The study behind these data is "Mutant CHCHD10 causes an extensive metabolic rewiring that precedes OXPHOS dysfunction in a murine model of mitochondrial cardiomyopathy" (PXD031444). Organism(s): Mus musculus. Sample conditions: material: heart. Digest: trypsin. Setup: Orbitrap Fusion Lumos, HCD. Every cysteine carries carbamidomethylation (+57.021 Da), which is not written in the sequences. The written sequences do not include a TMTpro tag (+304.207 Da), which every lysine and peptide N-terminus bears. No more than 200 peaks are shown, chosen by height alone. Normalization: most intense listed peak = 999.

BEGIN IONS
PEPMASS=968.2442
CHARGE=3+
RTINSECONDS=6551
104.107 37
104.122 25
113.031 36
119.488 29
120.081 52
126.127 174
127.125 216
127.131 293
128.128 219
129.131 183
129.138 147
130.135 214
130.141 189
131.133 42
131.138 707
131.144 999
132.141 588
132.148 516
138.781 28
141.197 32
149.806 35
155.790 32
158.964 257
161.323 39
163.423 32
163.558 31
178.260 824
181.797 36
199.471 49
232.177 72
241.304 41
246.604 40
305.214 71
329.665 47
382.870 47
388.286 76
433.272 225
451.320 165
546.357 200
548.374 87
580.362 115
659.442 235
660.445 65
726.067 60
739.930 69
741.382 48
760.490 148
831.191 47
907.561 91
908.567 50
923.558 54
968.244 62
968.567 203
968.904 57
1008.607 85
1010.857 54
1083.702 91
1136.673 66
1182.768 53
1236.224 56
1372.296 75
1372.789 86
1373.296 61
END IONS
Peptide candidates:
  QLITFTQELQDVVAKEK 0.99
Molecular formula: C113[13C]21H223N25[15N]6O38
Precursor mass error: +3.8 ppm
Bond coverage: 11 of 16
Species: Mus musculus
Order taken from the database: E8-V12, A14-K15
Fragment assignments: 120.081 = immonium F, 126.127 = tag reporter, 127.125 = tag reporter, 127.131 = tag reporter, 128.128 = tag reporter, 129.131 = tag reporter, 129.138 = tag reporter, 130.135 = tag reporter, 130.141 = tag reporter, 131.133 = tag reporter, 131.138 = tag reporter, 131.144 = tag reporter, 132.141 = tag reporter, 132.148 = tag reporter, 305.214 = tag ion, 433.272 = b1, 451.320 = y1, 546.357 = b2, 580.362 = y2, 659.442 = b3, 660.445 = b3 13C, 760.490 = b4, 907.561 = b5, 908.567 = b5 13C, 968.244 = parent(3+), 1008.607 = b6, 1083.702 = y4, 1136.673 = b7, 1182.768 = y5